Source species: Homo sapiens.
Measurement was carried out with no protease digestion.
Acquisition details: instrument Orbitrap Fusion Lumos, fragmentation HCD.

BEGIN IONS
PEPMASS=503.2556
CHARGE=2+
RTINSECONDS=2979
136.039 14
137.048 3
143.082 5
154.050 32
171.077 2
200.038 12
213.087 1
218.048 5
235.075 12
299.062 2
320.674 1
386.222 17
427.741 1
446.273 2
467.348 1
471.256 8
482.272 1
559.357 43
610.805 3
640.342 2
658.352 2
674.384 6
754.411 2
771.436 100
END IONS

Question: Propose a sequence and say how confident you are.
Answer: SM(+15.99)PDIRSAL, probability 0.99

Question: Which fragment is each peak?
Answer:
- y(7), 771.436
- y(5), 559.357
- y(7)(2+), 386.222
- b(2), 235.075
- prec-CH4SO(2+), 471.256
- y(6), 674.384
- b(2)-CH4SO, 171.077
- int. PDIRSA, 640.342
- y(4), 446.273
- y(7)-NH3, 754.411
- int. PDIR, 482.272
- int. PD, 213.087